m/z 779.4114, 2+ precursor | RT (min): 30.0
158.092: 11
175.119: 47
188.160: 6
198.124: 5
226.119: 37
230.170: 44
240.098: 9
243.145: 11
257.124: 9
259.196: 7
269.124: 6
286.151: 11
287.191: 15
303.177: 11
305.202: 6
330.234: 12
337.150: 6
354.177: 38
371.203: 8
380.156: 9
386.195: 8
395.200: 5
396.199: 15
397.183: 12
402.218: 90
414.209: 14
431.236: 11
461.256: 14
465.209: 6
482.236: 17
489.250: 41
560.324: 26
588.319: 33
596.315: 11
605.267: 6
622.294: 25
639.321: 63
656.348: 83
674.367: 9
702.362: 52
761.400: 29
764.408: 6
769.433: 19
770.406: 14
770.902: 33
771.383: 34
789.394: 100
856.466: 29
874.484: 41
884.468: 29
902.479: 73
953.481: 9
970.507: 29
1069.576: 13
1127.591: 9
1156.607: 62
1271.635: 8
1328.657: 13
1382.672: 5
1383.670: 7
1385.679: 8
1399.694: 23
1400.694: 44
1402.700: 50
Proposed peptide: [TMT6plex]-GDSVNSLPQQQR, very strong
Modified residues: a TMT 6/10/11-plex tag on the N-terminus | Molecular formula: C61[13C]4H109N20[15N]O23 | Explained intensity: 79% | Backbone bonds with an ion: 10 of 11 | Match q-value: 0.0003 | Protein match: Embryonic polarity protein dorsal (dl, P15330) | Protein positions: 868-879 | Residues the ladder does not order: P8-Q9
Assignments: y1 +R at 175.12; y2 +Q at 303.18; y3 +Q at 431.24; y5 +PQ at 656.35; y6 +L at 769.43; y7 +S at 856.47; y8 +N at 970.51; y9 +V at 1069.58; y10 +S at 1156.61; y11 +D at 1271.64; b1 +[TMT6plex]-G at 287.19; b2 +D at 402.22; b3 +S at 489.25; b4 +V at 588.32; b5 +N at 702.36; b6 +S at 789.39; b7 +L at 902.48; b9 +PQ at 1127.59; y1-NH3 at 158.09; y2-NH3 at 286.15; y3-NH3 at 414.21; y5-NH3 at 639.32; y8-NH3 at 953.48; b6-H2O at 771.38; b7-H2O at 884.47; a1 at 259.20; a3 at 461.26; a4 at 560.32; a5 at 674.37; a6 at 761.40; a7 at 874.48; precursor-H2O++ at 770.41; precursor-NH3++ at 770.90; int. PQ-CO at 198.12; int. PQ at 226.12; int. QQ at 257.12; int. PQQ at 354.18; int. PQQQ at 482.24; intact tag at 230.17

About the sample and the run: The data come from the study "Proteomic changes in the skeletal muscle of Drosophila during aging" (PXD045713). Organism(s): Drosophila melanogaster. Sample details: run type: fraction series; strain: w1118; material: thorax (skeletal muscle), male; mixed conditions: age 1 week and 8 weeks; fraction: 3. Digestion enzyme: trypsin. MS instrument: Orbitrap Fusion | fragmentation: HCD.